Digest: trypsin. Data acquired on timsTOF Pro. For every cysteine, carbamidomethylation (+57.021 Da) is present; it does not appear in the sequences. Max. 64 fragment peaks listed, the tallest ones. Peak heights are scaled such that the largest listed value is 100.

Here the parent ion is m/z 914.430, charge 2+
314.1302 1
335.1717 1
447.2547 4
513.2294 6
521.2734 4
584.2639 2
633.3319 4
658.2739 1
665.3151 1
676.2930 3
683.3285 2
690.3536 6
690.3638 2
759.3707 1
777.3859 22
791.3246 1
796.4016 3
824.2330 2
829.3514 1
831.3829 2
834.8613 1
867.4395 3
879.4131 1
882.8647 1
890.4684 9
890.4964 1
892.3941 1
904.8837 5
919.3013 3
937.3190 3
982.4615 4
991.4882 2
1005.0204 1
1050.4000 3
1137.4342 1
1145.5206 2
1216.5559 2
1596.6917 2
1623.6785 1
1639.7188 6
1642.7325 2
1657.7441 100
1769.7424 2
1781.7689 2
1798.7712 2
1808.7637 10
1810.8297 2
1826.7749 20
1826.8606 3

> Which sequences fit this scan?
- AVPTDQAYDAFQSVGMK (prob. 99%)

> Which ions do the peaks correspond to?
y3 335.1717
y5 521.2734
y7 796.4016
y8 867.4395
y9 982.4615
y10 1145.5206
y11 1216.5559
y15 1657.7441
b7 683.3285
y15-H2O 1639.7188
b7-H2O 665.3151
int(PTDQA) 513.2294
int(PTDQAY) 676.2930

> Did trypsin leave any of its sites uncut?
No site was missed.

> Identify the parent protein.
Alpha-2-macroglobulin-like protein 1 (LOC113048789, A0A6P6K2X9, Carassius auratus), residues 648 to 664 (other genes whose proteins hold it: 1).

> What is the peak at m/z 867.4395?
The signal at m/z 867.4395 is annotated y8: the last 8 residues (AFQSVGMK), charge 1+.